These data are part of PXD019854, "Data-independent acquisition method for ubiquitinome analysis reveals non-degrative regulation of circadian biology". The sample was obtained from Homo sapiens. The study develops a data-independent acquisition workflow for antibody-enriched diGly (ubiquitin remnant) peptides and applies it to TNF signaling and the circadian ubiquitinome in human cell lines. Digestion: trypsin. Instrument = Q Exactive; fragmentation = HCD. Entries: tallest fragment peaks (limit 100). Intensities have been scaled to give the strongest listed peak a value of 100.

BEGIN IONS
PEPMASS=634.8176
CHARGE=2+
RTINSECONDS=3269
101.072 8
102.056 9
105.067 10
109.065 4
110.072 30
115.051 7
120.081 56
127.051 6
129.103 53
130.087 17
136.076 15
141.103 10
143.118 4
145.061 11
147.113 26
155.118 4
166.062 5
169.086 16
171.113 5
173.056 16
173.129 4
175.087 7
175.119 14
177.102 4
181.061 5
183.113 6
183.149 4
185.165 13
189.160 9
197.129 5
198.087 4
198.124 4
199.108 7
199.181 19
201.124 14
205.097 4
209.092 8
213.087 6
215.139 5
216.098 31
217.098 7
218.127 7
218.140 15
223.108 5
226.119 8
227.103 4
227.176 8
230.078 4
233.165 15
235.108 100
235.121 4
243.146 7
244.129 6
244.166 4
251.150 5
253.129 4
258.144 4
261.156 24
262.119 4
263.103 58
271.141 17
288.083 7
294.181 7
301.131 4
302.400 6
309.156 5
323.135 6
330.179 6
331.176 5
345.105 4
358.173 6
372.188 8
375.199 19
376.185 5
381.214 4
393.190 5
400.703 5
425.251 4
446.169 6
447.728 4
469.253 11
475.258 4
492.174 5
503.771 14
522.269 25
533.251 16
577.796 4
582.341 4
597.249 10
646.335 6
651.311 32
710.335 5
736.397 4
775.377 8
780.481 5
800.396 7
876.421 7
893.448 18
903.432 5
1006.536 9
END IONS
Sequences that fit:
* DFLK[GG]EFNNK, high
Chemical formula: C57H85N15O18
Share of listed intensity explained: 44%
Cleavages seen: 7 of 8
From protein: Tyrosine-protein kinase JAK1 (JAK1, P23458)
Location: 246-254
Stretches of unproven order: D1-F2
Ions assigned:
102.06: Imm-E
120.08: Imm-F
129.10: y1-H2O
130.09: y1-NH3
147.11: y1
235.11: a2
243.15: y2-H2O
244.13: y2-NH3
261.16: y2
263.10: b2
375.20: y3
376.19: b3
503.77: y7++
522.27: y4
651.31: y5
876.42: b6-H2O
893.45: y6
1006.54: y7